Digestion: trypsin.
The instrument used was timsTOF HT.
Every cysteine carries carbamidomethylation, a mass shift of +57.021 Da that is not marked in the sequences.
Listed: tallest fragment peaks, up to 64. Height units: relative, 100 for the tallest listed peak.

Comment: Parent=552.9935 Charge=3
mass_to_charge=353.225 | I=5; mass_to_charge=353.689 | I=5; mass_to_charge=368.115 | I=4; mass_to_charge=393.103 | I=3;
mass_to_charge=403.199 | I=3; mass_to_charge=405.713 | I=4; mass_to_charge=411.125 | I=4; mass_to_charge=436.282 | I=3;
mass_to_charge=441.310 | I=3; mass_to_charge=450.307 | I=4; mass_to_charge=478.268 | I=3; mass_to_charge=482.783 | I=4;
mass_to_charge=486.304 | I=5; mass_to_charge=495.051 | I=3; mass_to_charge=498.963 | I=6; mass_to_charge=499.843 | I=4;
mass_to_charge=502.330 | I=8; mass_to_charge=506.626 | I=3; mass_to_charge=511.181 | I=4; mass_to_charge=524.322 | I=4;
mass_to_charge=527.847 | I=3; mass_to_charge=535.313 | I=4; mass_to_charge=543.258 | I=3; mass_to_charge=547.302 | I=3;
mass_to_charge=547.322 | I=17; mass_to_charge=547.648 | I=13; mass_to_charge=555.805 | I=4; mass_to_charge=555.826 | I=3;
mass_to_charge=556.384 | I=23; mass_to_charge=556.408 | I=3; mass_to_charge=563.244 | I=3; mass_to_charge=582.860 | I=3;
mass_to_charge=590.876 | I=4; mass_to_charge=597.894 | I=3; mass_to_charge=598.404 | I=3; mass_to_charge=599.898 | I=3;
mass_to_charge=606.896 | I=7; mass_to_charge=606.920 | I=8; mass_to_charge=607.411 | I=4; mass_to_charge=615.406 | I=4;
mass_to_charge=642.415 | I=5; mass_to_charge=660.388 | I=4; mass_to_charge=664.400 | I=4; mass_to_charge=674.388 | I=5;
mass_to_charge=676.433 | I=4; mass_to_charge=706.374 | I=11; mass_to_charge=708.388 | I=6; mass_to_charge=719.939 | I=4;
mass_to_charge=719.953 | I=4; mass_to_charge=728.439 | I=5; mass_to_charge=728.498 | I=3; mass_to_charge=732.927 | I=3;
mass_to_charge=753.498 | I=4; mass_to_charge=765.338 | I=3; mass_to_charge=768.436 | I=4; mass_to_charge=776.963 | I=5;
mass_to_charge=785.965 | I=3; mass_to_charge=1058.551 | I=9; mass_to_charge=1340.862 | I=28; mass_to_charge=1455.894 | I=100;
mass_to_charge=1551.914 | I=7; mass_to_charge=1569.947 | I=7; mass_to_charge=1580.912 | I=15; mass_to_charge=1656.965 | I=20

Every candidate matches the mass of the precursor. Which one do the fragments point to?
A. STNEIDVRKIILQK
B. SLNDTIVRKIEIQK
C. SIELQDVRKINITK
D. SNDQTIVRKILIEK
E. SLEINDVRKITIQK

D, SNDQTIVRKILIEK.

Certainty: 0.99
Fragment annotation: y12 at 1455.894, y11 at 1340.862, y9²⁺ at 556.384, prec at 1656.965, prec-NH3³⁺ at 547.322, y4 at 502.330, y13-H2O at 1551.914, y13 at 1569.947, y10²⁺ at 606.896, y12²⁺ at 728.439, y13-NH3²⁺ at 776.963, y7²⁺ at 450.307, y8²⁺ at 499.843, y5 at 615.406, y12-NH3²⁺ at 719.939, y10-H2O²⁺ at 597.894, y10-NH3²⁺ at 598.404